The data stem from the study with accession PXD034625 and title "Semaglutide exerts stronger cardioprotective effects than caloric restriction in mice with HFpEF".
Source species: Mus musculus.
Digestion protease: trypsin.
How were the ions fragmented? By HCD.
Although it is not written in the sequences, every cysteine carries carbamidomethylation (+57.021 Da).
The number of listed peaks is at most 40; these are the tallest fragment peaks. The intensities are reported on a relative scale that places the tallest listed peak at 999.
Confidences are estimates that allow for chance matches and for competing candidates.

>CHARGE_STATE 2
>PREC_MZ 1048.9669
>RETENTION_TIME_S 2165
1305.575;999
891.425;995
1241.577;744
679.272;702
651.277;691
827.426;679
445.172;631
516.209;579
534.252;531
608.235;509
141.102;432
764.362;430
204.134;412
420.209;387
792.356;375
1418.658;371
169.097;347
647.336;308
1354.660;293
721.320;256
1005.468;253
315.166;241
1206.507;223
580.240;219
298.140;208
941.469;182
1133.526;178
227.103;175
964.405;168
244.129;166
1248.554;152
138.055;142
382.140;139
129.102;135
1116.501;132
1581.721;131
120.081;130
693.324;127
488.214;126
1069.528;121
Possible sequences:
#1 APEW(diox)YIGDQNPM(ox)LNSEGK, probability 0.80
#2 APEW(diox)YIGDQNP(ox)MLNSEGK, probability 0.10
Same sequence; the site is what is uncertain.
Taxon: Mus musculus
Neutral mass: 2095.919 Da
Marked peaks for the first candidate:
- y(2), 204.13
- y(4), 420.21
- y(5), 534.25
- y(6), 647.34
- y(8), 891.43
- y(9), 1005.47
- y(10), 1133.53
- y(11), 1248.55
- y(12), 1305.58
- y(13), 1418.66
- y(14), 1581.72
- b(2), 169.10
- b(3), 298.14
- b(4), 516.21
- b(5), 679.27
- b(6), 792.36
- b(8), 964.41
- b(10), 1206.51
- y(1)-H2O, 129.10
- y(3)-H2O, 315.17
- y(8)-CH4SO, 827.43
- y(9)-CH4SO, 941.47
- y(10)-CH4SO, 1069.53
- y(10)-NH3, 1116.50
- y(12)-CH4SO, 1241.58
- y(13)-CH4SO, 1354.66
- a(2), 141.10
- a(4), 488.21
- a(5), 651.28
- a(6), 764.36
- internal PE, 227.10
- internal W(diox)Y, 382.14
- internal PEW(diox), 445.17
- internal PEW(diox)Y, 608.24
- internal PEW(diox)YI, 721.32